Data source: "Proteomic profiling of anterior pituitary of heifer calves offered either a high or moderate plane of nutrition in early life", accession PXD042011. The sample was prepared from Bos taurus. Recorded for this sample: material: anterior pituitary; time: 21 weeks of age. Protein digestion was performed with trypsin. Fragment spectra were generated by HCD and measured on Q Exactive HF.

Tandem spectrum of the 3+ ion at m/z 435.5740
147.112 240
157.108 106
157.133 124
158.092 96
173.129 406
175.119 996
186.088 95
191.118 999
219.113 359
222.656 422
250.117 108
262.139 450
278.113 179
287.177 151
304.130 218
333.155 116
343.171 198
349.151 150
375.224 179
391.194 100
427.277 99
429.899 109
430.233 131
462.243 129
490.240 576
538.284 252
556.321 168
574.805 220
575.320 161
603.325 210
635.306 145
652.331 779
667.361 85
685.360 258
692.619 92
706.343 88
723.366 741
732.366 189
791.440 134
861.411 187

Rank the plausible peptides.
RGEFIEEIRR (prob. 99%)

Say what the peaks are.
y1: 175.12
b4: 490.24
y3^2: 222.66
y5-NH3: 685.36
y9^2: 574.81
b5: 603.33
b3: 343.17
b6: 732.37
b7: 861.41
y4-NH3: 556.32
y4^2: 287.18
p-NH3^3 13C: 430.23
a4: 462.24
p-NH3^3: 429.90
y1-H2O: 157.11
y3-NH3: 427.28
y1-NH3: 158.09
Likely co-fragmented peptide: FANYIDK, 2+, precursor 435.72. Ions: y1 147.11, b2 219.11, y2 262.14, b3 333.16, y3 375.22, y4 538.28, y5 652.33, y6 723.37